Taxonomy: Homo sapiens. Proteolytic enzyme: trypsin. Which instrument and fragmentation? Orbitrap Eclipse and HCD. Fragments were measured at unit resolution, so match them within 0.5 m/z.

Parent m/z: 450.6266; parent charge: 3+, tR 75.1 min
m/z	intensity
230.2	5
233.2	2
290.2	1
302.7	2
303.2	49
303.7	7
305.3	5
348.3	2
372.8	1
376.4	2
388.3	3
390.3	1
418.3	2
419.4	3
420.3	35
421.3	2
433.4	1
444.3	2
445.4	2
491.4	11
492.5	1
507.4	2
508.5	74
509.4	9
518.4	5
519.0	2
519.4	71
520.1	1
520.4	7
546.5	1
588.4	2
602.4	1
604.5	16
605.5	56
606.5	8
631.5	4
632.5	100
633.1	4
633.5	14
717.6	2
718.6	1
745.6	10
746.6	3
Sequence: [+304.2071]-DVLIPGK[+304.2071] [fairly high]
Error: +0.3 ppm; Cleavages seen: 5 of 6; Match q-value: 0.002; Source protein: Endoplasmic reticulum resident protein 44 (ERP44, Q9BS26); Location: 337-343; Precursor neutral mass: 1348.858 Da
Fragment matches: {"303.2": "y3++", "420.3": "b1+", "421.3": "b1+ isotope", "491.4": "a2+ or y2-NH3+", "508.5": "y2+", "509.4": "y2+ isotope", "519.4": "b2+", "604.5": "a3+", "605.5": "y3+", "606.5": "y3+ isotope", "632.5": "b3+", "745.6": "b4+", "746.6": "b4+ isotope"}